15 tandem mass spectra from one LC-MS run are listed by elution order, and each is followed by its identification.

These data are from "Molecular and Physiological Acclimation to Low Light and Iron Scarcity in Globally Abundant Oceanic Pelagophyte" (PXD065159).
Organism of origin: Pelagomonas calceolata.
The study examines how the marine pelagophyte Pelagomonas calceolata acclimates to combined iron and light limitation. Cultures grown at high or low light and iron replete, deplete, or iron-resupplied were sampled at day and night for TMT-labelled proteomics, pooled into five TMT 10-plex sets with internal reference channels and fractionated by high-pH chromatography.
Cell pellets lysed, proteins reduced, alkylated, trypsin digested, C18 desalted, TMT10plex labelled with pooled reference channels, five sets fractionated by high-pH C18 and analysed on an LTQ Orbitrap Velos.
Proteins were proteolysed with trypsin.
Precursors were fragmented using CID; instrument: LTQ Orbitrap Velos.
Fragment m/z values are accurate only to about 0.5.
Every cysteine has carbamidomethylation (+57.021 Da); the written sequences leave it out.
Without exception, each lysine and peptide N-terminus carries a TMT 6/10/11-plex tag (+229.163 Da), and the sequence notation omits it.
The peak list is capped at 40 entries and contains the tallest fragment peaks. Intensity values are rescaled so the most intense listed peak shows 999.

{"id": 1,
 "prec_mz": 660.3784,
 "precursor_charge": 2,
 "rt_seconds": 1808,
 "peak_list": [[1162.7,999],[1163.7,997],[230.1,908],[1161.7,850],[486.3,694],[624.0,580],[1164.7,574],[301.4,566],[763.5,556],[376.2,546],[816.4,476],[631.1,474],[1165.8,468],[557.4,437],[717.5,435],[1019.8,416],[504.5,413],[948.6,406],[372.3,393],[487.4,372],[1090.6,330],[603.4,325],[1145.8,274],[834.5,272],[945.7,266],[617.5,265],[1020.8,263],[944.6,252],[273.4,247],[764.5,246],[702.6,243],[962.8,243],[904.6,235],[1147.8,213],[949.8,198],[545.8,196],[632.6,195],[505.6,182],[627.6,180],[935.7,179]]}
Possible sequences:
1. AANACVQK [very high]
PTMs: only the fixed ones
Error: -0.8 ppm
Measured neutral mass: 1318.742 Da
Residues whose order the peaks leave open: none
Peak identities: a1+ (273.4); b1+ (301.4); b2+ (372.3); y1+ (376.2); b3+ (486.3); y2+ (504.5); y2+ iso1 (505.6); b4+ (557.4); y3+ (603.4); b5+ (717.5); y4+ (763.5); y4+ iso1 (764.5); b6+ (816.4); y5+ (834.5); b7+ (944.6); y6+ (948.6)

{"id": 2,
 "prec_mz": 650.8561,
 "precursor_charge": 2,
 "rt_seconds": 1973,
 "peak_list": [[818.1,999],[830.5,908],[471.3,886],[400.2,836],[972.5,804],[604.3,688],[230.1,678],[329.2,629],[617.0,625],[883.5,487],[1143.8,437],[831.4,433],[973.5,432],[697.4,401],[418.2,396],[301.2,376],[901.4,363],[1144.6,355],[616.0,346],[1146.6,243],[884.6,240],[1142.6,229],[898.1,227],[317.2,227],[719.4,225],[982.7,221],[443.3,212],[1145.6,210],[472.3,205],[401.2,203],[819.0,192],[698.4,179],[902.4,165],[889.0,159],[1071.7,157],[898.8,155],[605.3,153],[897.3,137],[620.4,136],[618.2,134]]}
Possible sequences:
1. VAAPEGEVSGR [very high]
PTMs: only the fixed ones
Error: -0.7 ppm
Measured neutral mass: 1299.698 Da
Residues whose order the peaks leave open: P4-E5, G6-E7, V8-R11
Peak identities: a1+ (301.2); b1+ (329.2); b2+ (400.2); y4+ (418.2); a3+ (443.3); b3+ (471.3); b3+ iso1 (472.3); y6+ (604.3); y6+ iso1 (605.3); b5+ (697.4); b5+ iso1 (698.4); y8+ (830.5); y8+ iso1 (831.4); b7+ (883.5); b7+ iso1 (884.6); y9+ (901.4); y9+ iso1 (902.4); y10+ (972.5); y10+ iso1 (973.5)

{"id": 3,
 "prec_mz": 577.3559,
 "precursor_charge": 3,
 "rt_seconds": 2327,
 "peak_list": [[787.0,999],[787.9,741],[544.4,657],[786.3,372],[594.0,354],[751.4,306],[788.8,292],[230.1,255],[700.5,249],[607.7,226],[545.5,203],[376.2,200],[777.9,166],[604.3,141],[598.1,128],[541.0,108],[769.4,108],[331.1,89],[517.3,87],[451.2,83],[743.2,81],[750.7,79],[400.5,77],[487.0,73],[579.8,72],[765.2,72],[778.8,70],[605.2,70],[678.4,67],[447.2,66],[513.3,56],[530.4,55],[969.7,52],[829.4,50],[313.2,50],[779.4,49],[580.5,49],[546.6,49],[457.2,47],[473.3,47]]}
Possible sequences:
1. TWSPQKPAK [very high]
PTMs: only the fixed ones
Error: -2.1 ppm
Measured neutral mass: 1729.046 Da
Residues whose order the peaks leave open: P4-Q5
Peak identities: b1+ (331.1); y1+ (376.2); y2+ (447.2); y4++ (451.2); b2+ (517.3); y3+ (544.4); y3+ iso1 (545.5); b6++ (594.0); b3+ (604.3); b3+ iso1 (605.2); y7++ (607.7); b8++ (678.4); y8++ (700.5); b5+ (829.4)

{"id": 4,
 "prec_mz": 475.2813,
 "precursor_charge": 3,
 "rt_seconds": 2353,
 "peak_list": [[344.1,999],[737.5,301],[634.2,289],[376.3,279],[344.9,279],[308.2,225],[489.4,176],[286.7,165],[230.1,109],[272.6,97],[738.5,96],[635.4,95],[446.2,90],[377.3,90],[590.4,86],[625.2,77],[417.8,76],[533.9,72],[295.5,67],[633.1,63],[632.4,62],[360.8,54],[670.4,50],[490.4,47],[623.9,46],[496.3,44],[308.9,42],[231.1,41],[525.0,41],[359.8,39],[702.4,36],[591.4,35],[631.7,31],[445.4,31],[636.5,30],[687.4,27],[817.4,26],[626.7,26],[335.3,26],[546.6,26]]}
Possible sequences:
1. RGEDFTIK [very high]
PTMs: only the fixed ones
Error: -1.1 ppm
Measured neutral mass: 1422.822 Da
Residues whose order the peaks leave open: R1-E3
Peak identities: b3++ (286.7); b4++ (344.1); y1+ (376.3); y1+ iso1 (377.3); y2+ (489.4); y2+ iso1 (490.4); b7++ (525.0); y3+ (590.4); y3+ iso1 (591.4); b4+ (687.4); y4+ (737.5); y4+ iso1 (738.5)

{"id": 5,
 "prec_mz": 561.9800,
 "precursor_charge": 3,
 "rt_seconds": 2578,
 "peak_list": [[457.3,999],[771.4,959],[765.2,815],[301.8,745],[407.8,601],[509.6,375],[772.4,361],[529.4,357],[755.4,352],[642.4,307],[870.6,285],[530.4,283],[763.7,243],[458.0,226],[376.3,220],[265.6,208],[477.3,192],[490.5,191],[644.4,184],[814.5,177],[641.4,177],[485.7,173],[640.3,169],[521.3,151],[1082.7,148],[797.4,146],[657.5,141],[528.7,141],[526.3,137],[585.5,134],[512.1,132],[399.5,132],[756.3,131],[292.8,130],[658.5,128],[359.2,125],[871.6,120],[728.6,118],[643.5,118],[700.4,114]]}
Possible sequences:
1. EVALEVPDEAARR [very high]
PTMs: only the fixed ones
Error: +1.6 ppm
Measured neutral mass: 1682.918 Da
Residues whose order the peaks leave open: E1-A3, P7-D8, E9-R12
Peak identities: y5++ (301.8); b1+ or y6++ (359.2); y7++ (407.8); y8++ (457.3); b3+ (529.4); b4+ (642.4); b4+ iso1 (643.5); y6-NH3+ (700.4); b12++ (755.4); b5+ (771.4); b5+ iso1 (772.4); y7-NH3+ (797.4); y7+ (814.5); b6+ (870.6); b6+ iso1 (871.6); b8+ (1082.7)

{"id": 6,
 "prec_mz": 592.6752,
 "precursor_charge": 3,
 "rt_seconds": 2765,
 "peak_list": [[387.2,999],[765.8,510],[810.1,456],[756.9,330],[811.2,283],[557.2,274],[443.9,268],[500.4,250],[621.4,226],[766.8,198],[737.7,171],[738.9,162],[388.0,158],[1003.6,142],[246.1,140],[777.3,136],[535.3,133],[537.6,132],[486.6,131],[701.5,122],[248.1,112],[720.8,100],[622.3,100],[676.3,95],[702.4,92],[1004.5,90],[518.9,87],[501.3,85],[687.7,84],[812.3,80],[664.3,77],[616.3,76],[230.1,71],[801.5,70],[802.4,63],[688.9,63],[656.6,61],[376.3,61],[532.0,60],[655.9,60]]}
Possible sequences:
1. KADLILECEAR [very high]
PTMs: only the fixed ones
Error: +1.2 ppm
Measured neutral mass: 1775.004 Da
Residues whose order the peaks leave open: K1-D3
Peak identities: y2+ (246.1); b3++ (387.2); b4++ (443.9); b5++ (500.4); y4+ (535.3); b6++ (557.2); b7++ (621.4); y5+ (664.3); b8++ (701.5); b9-H2O++ (756.9); b9++ (765.8); y6+ (777.3); b10++ (801.5); y8+ (1003.6); y8+ iso1 (1004.5)

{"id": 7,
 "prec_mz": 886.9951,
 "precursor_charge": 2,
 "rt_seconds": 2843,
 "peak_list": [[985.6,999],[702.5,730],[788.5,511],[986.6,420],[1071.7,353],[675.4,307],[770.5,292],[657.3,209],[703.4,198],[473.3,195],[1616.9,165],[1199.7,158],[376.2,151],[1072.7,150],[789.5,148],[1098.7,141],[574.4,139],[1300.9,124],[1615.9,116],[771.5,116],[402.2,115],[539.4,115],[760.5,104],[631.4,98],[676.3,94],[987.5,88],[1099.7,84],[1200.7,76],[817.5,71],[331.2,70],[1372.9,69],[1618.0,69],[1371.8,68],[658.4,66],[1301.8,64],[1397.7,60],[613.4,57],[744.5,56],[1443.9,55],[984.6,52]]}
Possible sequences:
1. TAATTLPADYYK [very high]
PTMs: only the fixed ones
Error: -0.3 ppm
Measured neutral mass: 1771.976 Da
Residues whose order the peaks leave open: P7-A8
Peak identities: b1+ (331.2); y1+ (376.2); b2+ (402.2); b3+ (473.3); y2+ (539.4); b4+ (574.4); b5-H2O+ (657.3); b5+ (675.4); b5+ iso1 (676.3); y3+ (702.5); y3+ iso1 (703.4); a6+ (760.5); b6-H2O+ (770.5); b6-H2O+ iso1 (771.5); b6+ (788.5); b6+ iso1 (789.5); y4+ (817.5); y6+ (985.6); y6+ iso1 (986.6); b9+ (1071.7); b9+ iso1 (1072.7); y7+ (1098.7); y7+ iso1 (1099.7); y8+ (1199.7); y8+ iso1 (1200.7); y9+ (1300.9); y9+ iso1 (1301.8); y10+ (1371.8); y10+ iso1 (1372.9); b11+ (1397.7)

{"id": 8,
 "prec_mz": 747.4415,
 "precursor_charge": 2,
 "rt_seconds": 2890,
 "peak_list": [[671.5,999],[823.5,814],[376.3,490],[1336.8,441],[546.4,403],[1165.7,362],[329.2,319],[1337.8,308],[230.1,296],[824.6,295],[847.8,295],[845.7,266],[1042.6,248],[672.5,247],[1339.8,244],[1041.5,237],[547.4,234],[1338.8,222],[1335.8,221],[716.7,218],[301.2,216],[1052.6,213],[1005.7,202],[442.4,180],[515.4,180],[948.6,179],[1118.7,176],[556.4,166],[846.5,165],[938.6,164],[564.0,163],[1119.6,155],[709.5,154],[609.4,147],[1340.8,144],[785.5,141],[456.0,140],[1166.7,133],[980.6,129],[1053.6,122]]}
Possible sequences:
1. VINDNYGIK [very high]
PTMs: only the fixed ones
Error: +2.0 ppm
Measured neutral mass: 1492.868 Da
Residues whose order the peaks leave open: none
Peak identities: a1+ (301.2); b1+ (329.2); y1+ (376.3); b2+ (442.4); y3+ (546.4); b3+ (556.4); b4+ (671.5); b4+ iso1 (672.5); y4+ (709.5); b5+ (785.5); y5+ (823.5); y5+ iso1 (824.6); y6+ (938.6); b6+ (948.6); b7+ (1005.7); y7+ (1052.6); y7+ iso1 (1053.6); b8+ (1118.7); b8+ iso1 (1119.6); y8+ (1165.7); y8+ iso1 (1166.7)

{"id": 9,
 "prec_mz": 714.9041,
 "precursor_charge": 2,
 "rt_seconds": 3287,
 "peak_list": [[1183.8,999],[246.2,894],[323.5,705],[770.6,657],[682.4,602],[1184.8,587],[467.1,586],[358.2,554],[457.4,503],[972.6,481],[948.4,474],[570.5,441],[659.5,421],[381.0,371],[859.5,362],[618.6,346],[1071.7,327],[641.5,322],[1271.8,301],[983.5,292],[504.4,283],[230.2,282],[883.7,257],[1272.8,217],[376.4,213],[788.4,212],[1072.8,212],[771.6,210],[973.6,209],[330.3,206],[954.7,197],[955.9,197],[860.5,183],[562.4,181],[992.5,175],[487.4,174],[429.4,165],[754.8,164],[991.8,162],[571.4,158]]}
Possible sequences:
1. QVLAELANDAR [very high]
PTMs: only the fixed ones
Error: +0.1 ppm
Measured neutral mass: 1427.794 Da
Residues whose order the peaks leave open: N8-D9, A10-R11
Peak identities: y2+ (246.2); a1+ or y6++ (330.3); b1+ (358.2); a2+ (429.4); b2+ (457.4); b3+ (570.5); b3+ iso1 (571.4); b4+ (641.5); y6+ (659.5); b5+ (770.6); b5+ iso1 (771.6); y7+ (788.4); y8+ (859.5); y8+ iso1 (860.5); b6+ (883.7); b7+ (954.7); y9+ (972.6); y9+ iso1 (973.6); y10+ (1071.7); y10+ iso1 (1072.8); b9+ (1183.8); b9+ iso1 (1184.8)

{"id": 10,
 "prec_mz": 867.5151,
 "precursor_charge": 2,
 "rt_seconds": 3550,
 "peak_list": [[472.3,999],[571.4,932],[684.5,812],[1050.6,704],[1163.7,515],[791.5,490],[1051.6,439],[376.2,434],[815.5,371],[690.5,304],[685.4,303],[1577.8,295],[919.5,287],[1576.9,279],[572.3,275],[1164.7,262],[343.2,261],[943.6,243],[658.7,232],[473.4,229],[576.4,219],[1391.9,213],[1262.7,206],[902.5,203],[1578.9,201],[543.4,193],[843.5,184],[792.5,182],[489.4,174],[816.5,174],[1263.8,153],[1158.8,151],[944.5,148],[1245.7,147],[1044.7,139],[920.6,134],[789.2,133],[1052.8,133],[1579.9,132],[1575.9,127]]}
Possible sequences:
1. LEVIMQTNSLK [very high]
PTMs: only the fixed ones
Error: -0.4 ppm
Measured neutral mass: 1733.016 Da
Residues whose order the peaks leave open: none
Peak identities: b1+ (343.2); y1+ (376.2); b2+ (472.3); b2+ iso1 (473.4); y2+ (489.4); a3+ (543.4); b3+ (571.4); b3+ iso1 (572.3); y3+ (576.4); b4+ (684.5); b4+ iso1 (685.4); y4+ (690.5); y5+ (791.5); y5+ iso1 (792.5); b5+ (815.5); b5+ iso1 (816.5); y6-NH3+ (902.5); y6+ (919.5); y6+ iso1 (920.6); b6+ (943.6); b6+ iso1 (944.5); b7+ (1044.7); y7+ (1050.6); y7+ iso1 (1051.6); b8+ (1158.8); y8+ (1163.7); y8+ iso1 (1164.7); b9+ (1245.7); y9+ (1262.7); y9+ iso1 (1263.8); y10+ (1391.9)

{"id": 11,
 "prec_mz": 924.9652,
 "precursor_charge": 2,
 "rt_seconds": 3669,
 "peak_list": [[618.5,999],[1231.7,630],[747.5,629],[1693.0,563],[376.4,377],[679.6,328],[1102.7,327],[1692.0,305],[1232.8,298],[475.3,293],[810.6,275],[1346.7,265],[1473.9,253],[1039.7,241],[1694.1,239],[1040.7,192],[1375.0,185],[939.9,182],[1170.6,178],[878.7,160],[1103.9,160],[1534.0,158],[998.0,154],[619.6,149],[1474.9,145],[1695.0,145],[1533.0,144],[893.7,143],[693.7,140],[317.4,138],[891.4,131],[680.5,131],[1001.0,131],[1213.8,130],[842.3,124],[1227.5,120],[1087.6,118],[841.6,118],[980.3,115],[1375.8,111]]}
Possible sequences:
1. SWDEYEMGFVK [very high]
PTMs: only the fixed ones
Error: -0.6 ppm
Measured neutral mass: 1847.916 Da
Residues whose order the peaks leave open: Y5-E6, F9-V10
Peak identities: b1+ (317.4); y1+ (376.4); y2+ or a2+ (475.3); b3+ (618.5); b3+ iso1 (619.6); y4+ (679.6); y4+ iso1 (680.5); b4+ (747.5); y5+ (810.6); b6+ (1039.7); b6+ iso1 (1040.7); y7+ (1102.7); b7+ (1170.6); y8-H2O+ (1213.8); b8+ (1227.5); y8+ (1231.7); y8+ iso1 (1232.8); y9+ (1346.7); b10+ (1473.9); b10+ iso1 (1474.9); y10+ (1533.0); y10+ iso1 (1534.0)

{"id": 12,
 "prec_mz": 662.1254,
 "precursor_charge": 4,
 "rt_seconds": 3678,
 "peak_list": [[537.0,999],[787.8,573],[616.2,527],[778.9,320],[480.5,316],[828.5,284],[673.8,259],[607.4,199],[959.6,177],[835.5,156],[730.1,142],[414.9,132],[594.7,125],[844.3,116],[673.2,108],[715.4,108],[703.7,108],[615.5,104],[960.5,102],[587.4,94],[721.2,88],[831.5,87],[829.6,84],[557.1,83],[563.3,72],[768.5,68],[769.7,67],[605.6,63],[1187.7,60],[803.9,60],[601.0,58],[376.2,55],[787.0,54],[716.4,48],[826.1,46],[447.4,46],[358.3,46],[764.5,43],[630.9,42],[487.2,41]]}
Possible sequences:
1. EIDQLMIDLDGTPNKQK [very high]
PTMs: only the fixed ones
Error: +0.4 ppm
Measured neutral mass: 2644.472 Da
Residues whose order the peaks leave open: E1-D3, I7-D8, G11-Q16
Peak identities: y1+ (376.2); b5++ (414.9); b6++ (480.5); y5++ or b7++ (537.0); y11+++ (563.3); b3+ (587.4); b8++ (594.7); y7++ (616.2); y8++ (673.8); b4+ (715.4); b4+ iso1 (716.4); y9-H2O++ (721.2); y9++ (730.1); y10++ or b12++ (787.8); b5+ (828.5); b5+ iso1 (829.6); y11++ (844.3); b6+ (959.6); b6+ iso1 (960.5); b8+ (1187.7)

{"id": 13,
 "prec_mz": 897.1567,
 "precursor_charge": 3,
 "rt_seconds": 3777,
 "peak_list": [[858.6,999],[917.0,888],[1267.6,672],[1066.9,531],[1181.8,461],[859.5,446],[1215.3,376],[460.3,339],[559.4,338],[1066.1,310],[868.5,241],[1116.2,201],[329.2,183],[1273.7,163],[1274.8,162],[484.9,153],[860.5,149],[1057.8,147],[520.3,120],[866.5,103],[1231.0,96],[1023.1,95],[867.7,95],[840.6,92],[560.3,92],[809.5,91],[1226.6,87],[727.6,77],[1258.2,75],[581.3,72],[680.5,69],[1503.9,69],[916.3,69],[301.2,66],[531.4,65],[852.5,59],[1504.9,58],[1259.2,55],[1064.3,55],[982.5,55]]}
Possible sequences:
1. VMVPASATAYLIGGRDPLTGVESR [high]
PTMs: only the fixed ones
Error: +0.4 ppm
Measured neutral mass: 2688.448 Da
Residues whose order the peaks leave open: P4-A5, S6-T8, A9-G13, G14-D16, P17-S23
Peak identities: a1+ (301.2); b1+ (329.2); b2+ (460.3); y14-H2O+++ or b8-H2O++ (484.9); a3+ (531.4); b3+ (559.4); b3+ iso1 (560.3); b5+ (727.6); y16++ (852.5); y8+ (858.6); y8+ iso1 (859.5); b7-NH3+ (868.5); b16++ (917.0); y19++ (982.5); y21++ (1066.1); y12-NH3+ (1226.6); b23++ (1258.2); b13+ (1503.9); b13+ iso1 (1504.9)

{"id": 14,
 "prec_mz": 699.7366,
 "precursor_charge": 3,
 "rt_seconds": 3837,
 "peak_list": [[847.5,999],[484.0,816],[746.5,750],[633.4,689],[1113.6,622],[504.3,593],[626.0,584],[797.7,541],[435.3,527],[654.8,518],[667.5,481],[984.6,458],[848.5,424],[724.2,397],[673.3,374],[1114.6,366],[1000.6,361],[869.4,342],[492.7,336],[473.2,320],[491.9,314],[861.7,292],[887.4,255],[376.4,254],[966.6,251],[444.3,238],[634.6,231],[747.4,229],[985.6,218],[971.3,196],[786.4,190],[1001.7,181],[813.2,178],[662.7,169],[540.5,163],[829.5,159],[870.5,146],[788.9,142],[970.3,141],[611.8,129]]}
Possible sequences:
1. AGDAELTLLHTLEQK [very high]
PTMs: only the fixed ones
Error: -0.2 ppm
Measured neutral mass: 2096.188 Da
Residues whose order the peaks leave open: A1-D3, A4-E5
Peak identities: y1+ (376.4); b7-H2O++ (435.3); b7++ (444.3); b3+ (473.2); b8-H2O++ (491.9); y2+ (504.3); y7-H2O++ (540.5); b10++ (626.0); y3+ (633.4); b11-H2O++ (667.5); b5+ (673.3); y4+ (746.5); y4+ iso1 (747.4); b6+ (786.4); b13++ (797.7); y12++ (813.2); y5-H2O+ (829.5); y5+ (847.5); y5+ iso1 (848.5); b14++ or y13-H2O++ (861.7); b7+ (887.4); y6-H2O+ (966.6); y6+ (984.6); y6+ iso1 (985.6); b8+ (1000.6); b8+ iso1 (1001.7); b9+ (1113.6); b9+ iso1 (1114.6)

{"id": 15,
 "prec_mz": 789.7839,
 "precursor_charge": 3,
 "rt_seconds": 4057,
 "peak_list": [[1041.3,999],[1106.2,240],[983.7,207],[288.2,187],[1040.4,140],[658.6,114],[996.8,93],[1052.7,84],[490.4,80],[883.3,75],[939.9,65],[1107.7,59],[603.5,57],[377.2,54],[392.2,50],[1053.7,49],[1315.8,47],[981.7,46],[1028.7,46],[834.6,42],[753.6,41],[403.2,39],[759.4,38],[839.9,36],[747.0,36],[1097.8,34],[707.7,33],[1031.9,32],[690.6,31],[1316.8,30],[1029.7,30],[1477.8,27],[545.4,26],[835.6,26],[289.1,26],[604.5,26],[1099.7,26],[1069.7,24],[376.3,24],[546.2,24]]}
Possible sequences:
1. FLLSSGFAPETLKDDLR [very high]
PTMs: only the fixed ones
Error: +2.0 ppm
Measured neutral mass: 2366.330 Da
Residues whose order the peaks leave open: S4-G6, P9-E10, T11-L12, K13-D14, L16-R17
Peak identities: y2+ (288.2); b1+ (377.2); y3+ (403.2); b2+ (490.4); y7++ (545.4); b3+ (603.5); b3+ iso1 (604.5); y9++ (658.6); b12++ (747.0); b6+ (834.6); b6+ iso1 (835.6); y14++ (883.3); y15++ (939.9); b7+ (981.7); b15++ (1040.4); b8+ (1052.7); b8+ iso1 (1053.7); y9+ (1315.8); y9+ iso1 (1316.8)